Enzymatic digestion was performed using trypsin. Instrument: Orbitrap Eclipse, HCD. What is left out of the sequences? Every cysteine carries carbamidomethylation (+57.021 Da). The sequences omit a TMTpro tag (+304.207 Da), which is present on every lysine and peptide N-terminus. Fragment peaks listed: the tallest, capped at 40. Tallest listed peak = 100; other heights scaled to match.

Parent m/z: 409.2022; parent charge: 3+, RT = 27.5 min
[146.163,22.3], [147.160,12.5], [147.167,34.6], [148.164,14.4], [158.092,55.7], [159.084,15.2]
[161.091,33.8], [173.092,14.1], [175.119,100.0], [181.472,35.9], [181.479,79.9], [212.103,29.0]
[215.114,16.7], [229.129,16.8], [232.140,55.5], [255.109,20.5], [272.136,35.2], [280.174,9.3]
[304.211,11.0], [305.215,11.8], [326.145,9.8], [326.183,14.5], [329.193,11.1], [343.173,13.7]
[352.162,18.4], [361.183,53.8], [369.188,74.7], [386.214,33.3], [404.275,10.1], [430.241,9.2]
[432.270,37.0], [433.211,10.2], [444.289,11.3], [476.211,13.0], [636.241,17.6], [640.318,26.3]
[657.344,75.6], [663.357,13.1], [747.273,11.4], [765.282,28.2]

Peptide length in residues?
Length: 7 residues.

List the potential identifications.
#1 RECDEGR | 0.99

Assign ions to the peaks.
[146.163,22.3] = ?, [147.160,12.5] = ?, [147.167,34.6] = ?, [148.164,14.4] = ?, [158.092,55.7] = y1-NH3, [159.084,15.2] = ?
[161.091,33.8] = ?, [173.092,14.1] = ?, [175.119,100.0] = y1, [181.472,35.9] = ?, [181.479,79.9] = ?, [212.103,29.0] = ?
[215.114,16.7] = y2-NH3, [229.129,16.8] = ?, [232.140,55.5] = y2, [255.109,20.5] = ?, [272.136,35.2] = ?, [280.174,9.3] = ?
[304.211,11.0] = ?, [305.215,11.8] = whole tag, [326.145,9.8] = ?, [326.183,14.5] = ?, [329.193,11.1] = ?, [343.173,13.7] = y3-H2O
[352.162,18.4] = ?, [361.183,53.8] = y3, [369.188,74.7] = ?, [386.214,33.3] = ?, [404.275,10.1] = ?, [430.241,9.2] = ?
[432.270,37.0] = ?, [433.211,10.2] = b4++, [444.289,11.3] = ?, [476.211,13.0] = y4, [636.241,17.6] = y5, [640.318,26.3] = ?
[657.344,75.6] = ?, [663.357,13.1] = ?, [747.273,11.4] = y6-H2O, [765.282,28.2] = y6

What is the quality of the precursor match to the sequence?
The mass error is +0.5 ppm, as the calculated m/z is 409.2020.

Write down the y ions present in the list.
y1, y2, y3, y4, y5 and y6.